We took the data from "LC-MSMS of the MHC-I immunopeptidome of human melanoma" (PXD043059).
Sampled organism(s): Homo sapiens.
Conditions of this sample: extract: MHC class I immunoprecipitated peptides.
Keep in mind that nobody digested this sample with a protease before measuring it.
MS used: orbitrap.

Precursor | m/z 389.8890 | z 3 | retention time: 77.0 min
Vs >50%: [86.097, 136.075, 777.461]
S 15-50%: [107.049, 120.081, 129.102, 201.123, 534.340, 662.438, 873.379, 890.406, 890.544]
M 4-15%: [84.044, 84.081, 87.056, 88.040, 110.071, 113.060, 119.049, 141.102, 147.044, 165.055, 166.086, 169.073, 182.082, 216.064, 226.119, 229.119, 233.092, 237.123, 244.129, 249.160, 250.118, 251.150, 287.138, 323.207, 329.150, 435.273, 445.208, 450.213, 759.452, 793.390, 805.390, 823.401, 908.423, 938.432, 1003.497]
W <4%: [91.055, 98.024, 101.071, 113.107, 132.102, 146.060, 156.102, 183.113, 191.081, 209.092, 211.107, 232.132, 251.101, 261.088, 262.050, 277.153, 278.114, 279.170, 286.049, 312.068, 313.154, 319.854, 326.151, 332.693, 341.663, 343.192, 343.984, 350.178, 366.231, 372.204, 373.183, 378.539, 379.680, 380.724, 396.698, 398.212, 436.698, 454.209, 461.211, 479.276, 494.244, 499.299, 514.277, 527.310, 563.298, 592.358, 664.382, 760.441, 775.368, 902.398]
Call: NYIDKVRFL - near certain
Mass error: +0.3 ppm | Matched intensity: 59% | Species: Homo sapiens | Observed mass: 1166.645 Da
Peak assignments: 777.461: y_6, 136.075: imm. Y, 86.097: imm. L/I, 534.340: y_4, 662.438: y_5, 890.544: y_7, 201.123: int(ID-CO), 120.081: imm. F, 435.273: y_3, 88.040: imm. D, 250.118: a_2, 84.081: imm. K-NH3, 87.056: a_1, 759.452: y_6-H2O, 249.160: int(YI-CO), 323.207: y_5-NH3++, 229.119: int(ID), 244.129: int(DK), 132.102: y_1, 279.170: y_2, 277.153: int(YI), 261.088: b_2-NH3, 278.114: b_2, 380.724: y_6-NH3++, 373.183: b_3-H2O, 527.310: y_8++, 760.441: y_6-NH3, 499.299: int(DKVR)